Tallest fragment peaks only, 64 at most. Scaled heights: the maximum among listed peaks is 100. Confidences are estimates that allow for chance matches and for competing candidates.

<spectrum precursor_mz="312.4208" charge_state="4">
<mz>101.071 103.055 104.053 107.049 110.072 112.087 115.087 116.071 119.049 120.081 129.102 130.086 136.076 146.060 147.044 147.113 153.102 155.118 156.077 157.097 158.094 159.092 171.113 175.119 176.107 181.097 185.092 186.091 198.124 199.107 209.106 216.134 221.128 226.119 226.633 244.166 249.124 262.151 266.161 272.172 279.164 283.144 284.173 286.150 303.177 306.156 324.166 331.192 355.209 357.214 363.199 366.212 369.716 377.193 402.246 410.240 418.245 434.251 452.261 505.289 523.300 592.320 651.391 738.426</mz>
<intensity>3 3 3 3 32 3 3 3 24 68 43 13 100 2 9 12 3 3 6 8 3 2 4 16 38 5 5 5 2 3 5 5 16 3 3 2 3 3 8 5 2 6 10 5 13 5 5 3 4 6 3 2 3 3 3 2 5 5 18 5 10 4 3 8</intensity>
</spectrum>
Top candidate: YFTPSKAPAHK, 99%
Mods: none
Monoisotopic mass: 1245.6506 Da
Precursor error: +2.8 ppm
Backbone bonds with an ion: 8 of 10
Stretches of unproven order: Y1-T3
Identified fragments: imm(H) 110.072, imm(F) 120.081, y1-H2O 129.102, y1-NH3 130.086, imm(Y) 136.076, y1 147.113, int(PS-CO) 157.097, int(TP-CO) 171.113, int(TP-H2O) 181.097, int(PS) 185.092, int(SK-H2O) 198.124, int(TP) 199.107, int(SK) 216.134, int(FT-CO) 221.128, y4++ 226.633, int(FT) 249.124, y5++ 262.151, y2-H2O 266.161, y8+++ 279.164, a2 283.144, y2 284.173, int(PAH) 306.156, y3 355.209, y7++ 369.716, int(APAH) 377.193, y8++ 418.245, y4-H2O 434.251, y4 452.261, y5 523.300, y6 651.391, y7 738.426

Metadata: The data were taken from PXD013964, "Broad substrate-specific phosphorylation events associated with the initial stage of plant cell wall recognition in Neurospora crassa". This one is from Neurospora crassa. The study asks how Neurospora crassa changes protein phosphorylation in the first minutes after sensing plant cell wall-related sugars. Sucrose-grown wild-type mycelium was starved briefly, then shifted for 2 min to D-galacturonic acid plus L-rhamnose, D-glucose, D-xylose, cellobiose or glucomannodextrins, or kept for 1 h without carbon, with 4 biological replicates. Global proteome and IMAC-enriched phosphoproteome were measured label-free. Recorded for this sample: strain: FGSC 2489; genotype: wild type; medium: Vogel's salts, pre-grown on 2% sucrose; treatment: glucomannodextrins; dose: 2 mM; time: 2 minute. For digestion, trypsin was used. The instrument was Q Exactive.